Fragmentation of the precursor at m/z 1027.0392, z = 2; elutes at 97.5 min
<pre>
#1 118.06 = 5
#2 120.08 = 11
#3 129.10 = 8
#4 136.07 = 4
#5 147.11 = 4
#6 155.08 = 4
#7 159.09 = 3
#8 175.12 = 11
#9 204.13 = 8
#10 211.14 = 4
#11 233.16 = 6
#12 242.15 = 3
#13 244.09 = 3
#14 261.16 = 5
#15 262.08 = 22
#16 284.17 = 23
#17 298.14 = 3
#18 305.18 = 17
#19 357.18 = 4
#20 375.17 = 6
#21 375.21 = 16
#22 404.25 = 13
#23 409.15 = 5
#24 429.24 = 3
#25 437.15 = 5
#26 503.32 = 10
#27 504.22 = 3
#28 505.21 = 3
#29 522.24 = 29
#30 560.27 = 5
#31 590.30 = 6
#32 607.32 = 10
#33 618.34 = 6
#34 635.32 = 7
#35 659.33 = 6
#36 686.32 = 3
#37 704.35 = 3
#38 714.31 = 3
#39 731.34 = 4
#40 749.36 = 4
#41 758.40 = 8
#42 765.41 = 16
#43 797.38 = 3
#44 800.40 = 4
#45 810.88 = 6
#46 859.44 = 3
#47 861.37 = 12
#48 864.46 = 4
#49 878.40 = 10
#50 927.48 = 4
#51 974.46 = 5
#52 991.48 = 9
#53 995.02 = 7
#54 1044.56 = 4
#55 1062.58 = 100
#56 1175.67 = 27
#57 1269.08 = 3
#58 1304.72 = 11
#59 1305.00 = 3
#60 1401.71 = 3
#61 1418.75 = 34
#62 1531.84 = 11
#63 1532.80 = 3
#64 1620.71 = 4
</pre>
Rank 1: LFNM[Oxidation]INELPTVFDVVTGK
Confidence in the match: secure, 99%
Could also be: none close
Mods: oxidation on M4; Elemental formula: C94H149N21O28S; Mass error: +1.8 ppm; Measured neutral mass: 2052.064 Da; Stretches of unproven order: L1-F2, P9-V11
Marked peaks: 120.08 -> imm(F), 129.10 -> y1-H2O, 147.11 -> y1, 204.13 -> y2, 211.14 -> int LP, 233.16 -> a2, 244.09 -> int NE, 261.16 -> b2, 262.08 -> int NM[Oxidation], 305.18 -> y3, 357.18 -> int INE, 375.17 -> int NM[Oxidation]I, 375.21 -> b3, 404.25 -> y4, 409.15 -> int FNM[Oxidation], 503.32 -> y5, 504.22 -> b4-H2O, 505.21 -> b4-NH3, 522.24 -> b4, 560.27 -> int PTVFD, 607.32 -> a5, 618.34 -> y6, 635.32 -> b5, 731.34 -> b6-H2O, 749.36 -> b6, 765.41 -> y7, 861.37 -> b7-NH3, 878.40 -> b7, 974.46 -> b8-NH3, 991.48 -> b8, 1044.56 -> y10-H2O, 1062.58 -> y10, 1175.67 -> y11, 1304.72 -> y12, 1401.71 -> y13-NH3, 1418.75 -> y13, 1531.84 -> y14

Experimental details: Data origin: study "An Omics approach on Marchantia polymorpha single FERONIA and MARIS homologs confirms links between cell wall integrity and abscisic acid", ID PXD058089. Taxonomy: Marchantia polymorpha. The peptides come from proteins digested with trypsin. Instrument = Q Exactive Plus; fragmentation = HCD.